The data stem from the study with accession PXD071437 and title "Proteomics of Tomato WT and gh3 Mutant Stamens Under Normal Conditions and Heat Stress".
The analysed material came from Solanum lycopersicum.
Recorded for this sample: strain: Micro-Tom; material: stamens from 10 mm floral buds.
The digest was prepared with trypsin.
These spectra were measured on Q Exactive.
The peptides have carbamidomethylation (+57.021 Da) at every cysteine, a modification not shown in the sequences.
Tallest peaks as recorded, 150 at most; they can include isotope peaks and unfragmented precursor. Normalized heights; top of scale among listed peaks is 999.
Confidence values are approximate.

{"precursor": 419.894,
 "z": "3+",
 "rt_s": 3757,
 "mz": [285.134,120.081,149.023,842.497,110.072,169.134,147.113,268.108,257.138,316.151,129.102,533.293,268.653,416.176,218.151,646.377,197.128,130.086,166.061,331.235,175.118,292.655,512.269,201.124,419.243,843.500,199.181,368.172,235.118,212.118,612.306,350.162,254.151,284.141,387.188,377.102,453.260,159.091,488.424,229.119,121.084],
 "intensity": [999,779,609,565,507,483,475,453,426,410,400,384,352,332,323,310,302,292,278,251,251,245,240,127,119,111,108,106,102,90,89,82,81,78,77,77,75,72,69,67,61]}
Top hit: MFHPVISDLAK 99%
PTMs: none | Matched intensity: 71% | Bonds covered: 6 of 10 | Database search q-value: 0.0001 | Observed mass: 1256.660 Da | Stretches of unproven order: M1-H3, P4-V5, S7-D8
Peaks accounted for:
- 147.113: y1 +K
- 218.151: y2 +A
- 331.235: y3 +L
- 533.293: y5 +SD
- 646.377: y6 +I
- 842.497: y8 +PV
- 416.176: b3 +MFH
- 129.102: y1-H2O
- 130.086: y1-NH3
- 201.124: y2-NH3
- 169.134: internal-PV-CO
- 197.128: internal-PV
- 229.119: internal-DL
- 235.118: internal-HP
- 257.138: internal-FH-CO
- 285.134: internal-FH
- 316.151: internal-ISD
- 387.188: internal-SDLA
- 512.269: internal-PVISD
- 110.072: immonium H
- 120.081: immonium F
- 121.084: immonium F 13C
- 843.500: y8 13C